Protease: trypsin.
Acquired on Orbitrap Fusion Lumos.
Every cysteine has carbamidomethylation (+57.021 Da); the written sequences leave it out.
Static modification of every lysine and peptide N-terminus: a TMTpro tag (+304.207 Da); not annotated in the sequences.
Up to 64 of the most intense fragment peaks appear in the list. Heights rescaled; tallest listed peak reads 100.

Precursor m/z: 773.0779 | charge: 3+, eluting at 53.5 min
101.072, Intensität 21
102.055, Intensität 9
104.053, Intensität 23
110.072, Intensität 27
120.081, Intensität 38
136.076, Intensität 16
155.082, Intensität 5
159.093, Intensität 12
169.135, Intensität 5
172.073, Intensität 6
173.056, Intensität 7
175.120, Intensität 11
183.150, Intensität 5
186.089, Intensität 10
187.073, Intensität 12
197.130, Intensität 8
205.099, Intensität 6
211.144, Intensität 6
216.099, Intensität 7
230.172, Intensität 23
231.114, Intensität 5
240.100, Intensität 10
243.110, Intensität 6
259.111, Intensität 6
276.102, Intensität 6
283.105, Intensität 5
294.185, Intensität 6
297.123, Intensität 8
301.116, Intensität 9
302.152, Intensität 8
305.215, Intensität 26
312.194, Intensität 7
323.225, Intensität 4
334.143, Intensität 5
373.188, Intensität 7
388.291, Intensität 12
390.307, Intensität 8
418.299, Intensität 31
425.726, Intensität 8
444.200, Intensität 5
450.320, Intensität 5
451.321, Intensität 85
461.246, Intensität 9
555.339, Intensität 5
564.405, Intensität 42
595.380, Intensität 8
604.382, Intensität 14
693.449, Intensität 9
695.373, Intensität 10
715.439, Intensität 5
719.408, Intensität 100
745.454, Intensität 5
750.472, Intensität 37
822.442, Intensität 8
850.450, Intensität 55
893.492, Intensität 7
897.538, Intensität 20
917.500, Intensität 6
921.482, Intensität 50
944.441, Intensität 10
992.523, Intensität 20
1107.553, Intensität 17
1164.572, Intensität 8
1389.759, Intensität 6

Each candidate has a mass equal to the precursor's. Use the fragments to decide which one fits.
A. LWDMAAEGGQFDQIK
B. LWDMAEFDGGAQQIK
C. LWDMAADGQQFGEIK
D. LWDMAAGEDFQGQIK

C, which is LWDMAADGQQFGEIK. How many b and y ions does each candidate match? 8 for A, 7 for B, 13 for C and 8 for D.

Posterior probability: 99%
Peak identities: 719.408 b3+ | 451.321 y1+ | 850.450 b4+ | 921.482 b5+ | 564.405 y2+ | 120.081 F immonium | 750.472 y4+ | 418.299 b1+ | 305.215 tag ion | 104.053 M immonium | 101.072 Q immonium | 897.538 y5+ | 992.523 b6+ | 1107.553 b7+ | 604.382 b2+ | 159.093 W immonium | 187.073 internal AD | 186.089 internal GQ | 102.055 E immonium | 693.449 y3+ | 301.116 internal DGQ | 390.307 a1+ | 1164.572 b8+ | 893.492 a5+ | 173.056 internal DG | 205.099 internal FG | 334.143 internal FGE